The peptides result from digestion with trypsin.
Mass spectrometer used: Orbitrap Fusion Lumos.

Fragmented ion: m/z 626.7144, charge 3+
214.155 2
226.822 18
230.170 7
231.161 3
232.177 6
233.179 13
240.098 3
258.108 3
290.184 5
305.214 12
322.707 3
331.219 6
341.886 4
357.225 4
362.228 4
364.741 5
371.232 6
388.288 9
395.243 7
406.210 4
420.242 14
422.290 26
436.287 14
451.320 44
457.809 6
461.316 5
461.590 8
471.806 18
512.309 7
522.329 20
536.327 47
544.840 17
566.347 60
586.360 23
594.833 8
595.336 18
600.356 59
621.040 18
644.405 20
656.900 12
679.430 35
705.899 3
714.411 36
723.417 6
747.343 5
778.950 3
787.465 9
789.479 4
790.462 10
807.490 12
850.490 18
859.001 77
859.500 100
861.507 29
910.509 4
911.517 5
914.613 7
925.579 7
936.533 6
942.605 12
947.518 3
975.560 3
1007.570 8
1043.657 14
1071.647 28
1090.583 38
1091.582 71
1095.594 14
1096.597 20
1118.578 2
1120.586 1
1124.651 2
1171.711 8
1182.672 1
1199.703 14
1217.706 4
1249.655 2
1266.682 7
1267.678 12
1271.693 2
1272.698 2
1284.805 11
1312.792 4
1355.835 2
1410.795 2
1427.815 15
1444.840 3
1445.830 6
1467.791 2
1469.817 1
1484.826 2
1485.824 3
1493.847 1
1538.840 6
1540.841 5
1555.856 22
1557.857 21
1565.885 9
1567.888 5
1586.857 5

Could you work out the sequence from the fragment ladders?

The neutral mass calculated from the precursor m/z 626.7144 and charge 3+ is 1877.121 Da.

Series: y; read from: C-terminus; start: water plus a proton (19.018):
y1 451.320: +432.302 = K(+304.21)
y2 566.347: +115.027 = D
y3 679.430: +113.083 = L/I
y4 807.490: +128.060 = Q
y5 936.533: +129.043 = E
y6 1007.570: +71.037 = A
y8 1217.706: +210.136 = possibly L/I + P
Gap between the last y ion and the whole peptide (MH+): 660.42 = an unread stretch

b series read N-terminus first; origin at a proton (1.007):
b1 461.316: +460.309 = R with the terminal +304.21
b? 942.605: +481.289 = an unread stretch
b? 1071.647: +129.042 = E
b? 1199.703: +128.056 = Q
b? 1312.792: +113.089 = L/I
b? 1427.815: +115.023 = D
Whole peptide (MH+, less water) minus the last b ion: 432.30 = K(+304.21)

The complement of y 1217.706 lies 200.11 from b 461.316: possibly L/I + S, or T + V

Reading, N- to C-terminus: [+304.2071]-R[200.11 Da][210.136 Da]AEQLDK[+304.2071] (unresolved stretches are given as masses). I and L are not distinguished.

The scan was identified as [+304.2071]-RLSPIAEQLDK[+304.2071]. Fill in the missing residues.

200.11 = LS (calculated 200.116)
210.136 = PI (calculated 210.137)
Its calculated mass is 1877.123 Da, and the precursor gives 1877.121.

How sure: almost certain, 99%
Peak assignments:
y1 451.320
y2 566.347
y3 679.430
y4 807.490
y5 936.533
y6 1007.570
y8 1217.706
b1 461.316
b1^2+ 231.161
b3^2+ 331.219
b5^2+ 436.287
b6 942.605
b6^2+ 471.806
b7 1071.647
b7^2+ 536.327
b8 1199.703
b8^2+ 600.356
b9 1312.792
b9^2+ 656.900
b10 1427.815
b10^2+ 714.411
y4-H2O 789.479
y4-NH3 790.462
y4-H2O^2+ 395.243
b3-NH3 644.405
b3-NH3^2+ 322.707
b4-NH3^2+ 371.232
b6-NH3 925.579
b8-NH3 1182.672
b10-NH3 1410.795
b10-NH3^2+ 705.899
a6 914.613
a7 1043.657
a8 1171.711
parent-NH3^3+ 621.040
cleaved tag 305.214